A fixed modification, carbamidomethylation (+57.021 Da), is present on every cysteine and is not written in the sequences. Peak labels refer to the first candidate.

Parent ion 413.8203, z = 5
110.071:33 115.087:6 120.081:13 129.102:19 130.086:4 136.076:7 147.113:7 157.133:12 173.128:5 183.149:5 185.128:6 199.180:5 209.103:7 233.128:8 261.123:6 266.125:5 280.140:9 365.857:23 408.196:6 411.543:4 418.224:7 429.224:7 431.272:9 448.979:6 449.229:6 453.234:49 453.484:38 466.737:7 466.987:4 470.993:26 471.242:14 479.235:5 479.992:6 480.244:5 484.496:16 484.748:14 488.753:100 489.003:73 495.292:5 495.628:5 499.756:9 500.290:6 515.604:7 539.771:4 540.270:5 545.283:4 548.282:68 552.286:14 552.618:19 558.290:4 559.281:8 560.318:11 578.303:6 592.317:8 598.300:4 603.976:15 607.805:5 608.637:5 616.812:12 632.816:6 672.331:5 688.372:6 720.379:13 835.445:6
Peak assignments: 110.071 = Imm-H | 120.081 = Imm-F | 129.102 = y1-18 | 130.086 = y1-17 | 136.076 = Imm-Y | 147.113 = y1 | 157.133 = a2 | 185.128 = b2 | 280.140 = int(AAH) | 365.857 = y8^3+ | 408.196 = int(AAHQ) | 411.543 = y9^3+ | 418.224 = y6^2+ | 431.272 = y3 | 499.756 = y7^2+ | 515.604 = y12^3+ | 539.771 = y8-17^2+ | 540.270 = y8-17^2+ M+1 | 548.282 = y8^2+ | 558.290 = y13^3+ | 560.318 = y4 | 592.317 = b6 | 603.976 = y14^3+ | 607.805 = y9-18^2+ | 616.812 = y9^2+ | 672.331 = y10-17^2+ | 688.372 = y5 | 835.445 = y6
Best candidate: IAAHQALQHPYFQEQRK
Confidence: 99%
Chemical formula: C93H141N29O25
Precursor error: -0.1 ppm
Bonds covered: 13 of 16
Observed mass: 2064.065 Da
Order not fixed by the main ion series: I1-A2, L7-Q8, Q15-R16

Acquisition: Sample conditions: run type: standard. The method of fragmentation was HCD. Material: synthetic peptides.